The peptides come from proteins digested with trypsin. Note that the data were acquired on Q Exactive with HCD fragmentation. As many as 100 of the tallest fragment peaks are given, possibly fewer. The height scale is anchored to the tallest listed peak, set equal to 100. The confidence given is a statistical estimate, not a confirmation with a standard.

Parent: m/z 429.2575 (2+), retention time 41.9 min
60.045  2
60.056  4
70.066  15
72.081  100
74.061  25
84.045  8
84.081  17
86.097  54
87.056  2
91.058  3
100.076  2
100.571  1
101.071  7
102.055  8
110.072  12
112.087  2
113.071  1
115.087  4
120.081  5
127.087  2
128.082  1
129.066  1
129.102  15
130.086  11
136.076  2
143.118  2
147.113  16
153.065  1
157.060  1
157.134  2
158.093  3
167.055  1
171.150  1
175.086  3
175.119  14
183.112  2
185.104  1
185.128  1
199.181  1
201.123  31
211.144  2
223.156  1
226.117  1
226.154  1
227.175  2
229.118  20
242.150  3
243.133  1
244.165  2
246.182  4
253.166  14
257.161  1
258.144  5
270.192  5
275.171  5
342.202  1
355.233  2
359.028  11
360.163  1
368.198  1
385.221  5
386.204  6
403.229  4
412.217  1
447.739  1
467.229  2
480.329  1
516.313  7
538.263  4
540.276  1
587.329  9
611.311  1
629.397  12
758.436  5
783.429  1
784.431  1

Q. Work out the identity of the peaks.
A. 72.081: imm. V | 86.097: imm. L/I | 201.123: a2 | 229.118: b2 | 84.081: imm. K-NH3 | 147.113: y1 | 129.102: y1-H2O | 629.397: y5 | 130.086: y1-NH3 | 102.055: imm. E | 84.045: imm. E-H2O | 101.071: imm. Q | 516.313: y4 | 386.204: y3-NH3 | 258.144: y2-NH3 | 758.436: y6 | 275.171: y2 | 385.221: y3-H2O | 403.229: y3 | 242.150: LQ internal | 227.175: LL internal | 355.233: LLQ internal | 199.181: LL-CO internal | 257.161: y2-H2O | 243.133: EL internal | 342.202: b3

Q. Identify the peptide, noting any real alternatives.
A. VELLQQK
Confidence in the match: 0.99
Alternatives: none

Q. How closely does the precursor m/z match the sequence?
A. The theoretical m/z is 429.2582, which gives an error of -1.6 ppm.

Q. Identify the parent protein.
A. Apolipoprotein A-I (B5G357), residues 157 to 163; the same sequence is also encoded elsewhere (other genes: 1).

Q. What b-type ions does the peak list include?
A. b2 and b3.

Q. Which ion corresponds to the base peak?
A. That's imm. V at m/z 72.081, in other words the immonium ion of valine.